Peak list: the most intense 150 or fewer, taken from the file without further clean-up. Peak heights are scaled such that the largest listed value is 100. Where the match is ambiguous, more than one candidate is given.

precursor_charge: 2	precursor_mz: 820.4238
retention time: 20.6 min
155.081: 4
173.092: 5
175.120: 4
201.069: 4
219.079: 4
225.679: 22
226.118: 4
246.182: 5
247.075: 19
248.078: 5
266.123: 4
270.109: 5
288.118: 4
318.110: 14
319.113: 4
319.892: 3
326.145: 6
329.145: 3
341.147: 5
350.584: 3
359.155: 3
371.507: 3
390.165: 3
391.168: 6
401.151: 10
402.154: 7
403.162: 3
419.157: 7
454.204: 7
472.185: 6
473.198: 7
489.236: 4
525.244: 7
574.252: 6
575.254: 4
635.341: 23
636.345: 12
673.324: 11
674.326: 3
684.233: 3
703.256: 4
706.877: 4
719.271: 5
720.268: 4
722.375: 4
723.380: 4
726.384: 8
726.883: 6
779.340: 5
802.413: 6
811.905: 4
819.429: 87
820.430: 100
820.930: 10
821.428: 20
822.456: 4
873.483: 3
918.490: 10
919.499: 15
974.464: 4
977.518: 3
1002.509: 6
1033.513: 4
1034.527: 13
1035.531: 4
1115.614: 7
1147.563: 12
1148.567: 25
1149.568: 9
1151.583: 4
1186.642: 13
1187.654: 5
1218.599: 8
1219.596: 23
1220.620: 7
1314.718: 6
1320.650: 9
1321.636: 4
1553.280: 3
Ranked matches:
#1 TSHQALESELQQLR | 99%
PTMs: none | Molecular formula: C68H114N22O25 | Intensity explained: 26% | Cleavages seen: 7 of 13 | Protein match: Pre-B-cell leukemia transcription factor-interacting protein 1 (Pbxip1, Q3TVI8) | Location: 322-335 | Protein's organism: Mus musculus
Peak assignments: 820.430 = precursor^2+; 1186.642 = y10; 820.930 = precursor^2+ isotope; 726.384 = y12^2+; 454.204 = b4; 1115.614 = y9; 525.244 = b5; 1314.718 = y11; 1002.509 = y8; 726.883 = y12^2+ isotope; 326.145 = b3; 1187.654 = y10 isotope; 811.905 = precursor-17^2+; 175.120 = y1; 873.483 = y7

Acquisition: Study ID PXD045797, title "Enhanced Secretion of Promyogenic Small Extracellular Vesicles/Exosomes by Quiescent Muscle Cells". The sample was sourced from Mus musculus. The study asks how small extracellular vesicles (exosomes) secreted by C2C12 muscle cells differ between cell states: proliferating myoblasts, quiescent (G0) myoblasts and differentiated myotubes. Exosomes were purified by ultracentrifugation and profiled by LC-MS/MS proteomics. Conditions of this sample: strain: C2C12A2 myoblast subclone; material: small extracellular vesicles (exosomes) from culture supernatant; extract: ultracentrifugation exosome pellet, SDS-PAGE in-gel trypsin digest. Protein digestion was performed with trypsin. Instrument: Orbitrap Exploris 240, HCD.